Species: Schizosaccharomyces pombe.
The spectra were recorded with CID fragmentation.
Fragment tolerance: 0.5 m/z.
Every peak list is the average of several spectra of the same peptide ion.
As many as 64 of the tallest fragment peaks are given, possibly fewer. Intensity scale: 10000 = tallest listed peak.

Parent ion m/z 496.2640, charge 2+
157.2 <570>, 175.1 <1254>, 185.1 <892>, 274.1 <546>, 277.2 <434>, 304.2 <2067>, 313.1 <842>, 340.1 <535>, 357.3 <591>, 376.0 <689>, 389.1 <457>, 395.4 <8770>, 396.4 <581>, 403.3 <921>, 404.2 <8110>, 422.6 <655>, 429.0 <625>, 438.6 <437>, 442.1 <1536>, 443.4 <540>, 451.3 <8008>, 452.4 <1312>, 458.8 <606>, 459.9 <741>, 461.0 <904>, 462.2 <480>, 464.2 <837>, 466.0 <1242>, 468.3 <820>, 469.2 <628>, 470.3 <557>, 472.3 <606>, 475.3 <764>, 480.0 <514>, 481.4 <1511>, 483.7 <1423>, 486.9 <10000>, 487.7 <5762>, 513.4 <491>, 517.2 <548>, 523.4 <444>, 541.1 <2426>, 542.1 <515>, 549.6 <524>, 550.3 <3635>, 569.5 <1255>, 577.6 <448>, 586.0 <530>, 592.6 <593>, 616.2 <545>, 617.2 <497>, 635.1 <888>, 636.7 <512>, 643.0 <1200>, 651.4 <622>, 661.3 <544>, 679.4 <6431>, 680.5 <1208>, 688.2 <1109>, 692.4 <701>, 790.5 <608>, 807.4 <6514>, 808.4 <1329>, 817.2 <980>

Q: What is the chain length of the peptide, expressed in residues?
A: A total of 8 residues.

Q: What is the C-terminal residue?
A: R, that is, arginine.

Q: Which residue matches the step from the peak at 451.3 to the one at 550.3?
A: The separation is 99.0, consistent with valine (V) at residue mass 99.1.

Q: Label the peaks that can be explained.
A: y1 = 175.1; y2 = 304.2; y3 = 451.3; y4 = 550.3; y5 = 679.4; y6 = 807.4; y6^2+ = 404.2; y7^2+ = 461.0; b2 = 185.1; b3 = 313.1; b4 = 442.1; b5 = 541.1; b6 = 688.2; b7 = 817.2; y5-H2O = 661.3; b5-H2O = 523.4; prec-H2O^2+ = 486.9; y3 isotope = 452.4; b5 isotope = 542.1; y5 isotope = 680.5; y6 isotope = 808.4

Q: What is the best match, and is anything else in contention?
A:
#1 ALQEVFER (99%)

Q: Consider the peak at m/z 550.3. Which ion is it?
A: m/z 550.3 represents y4, namely the last 4 residues (VFER), charge 1+.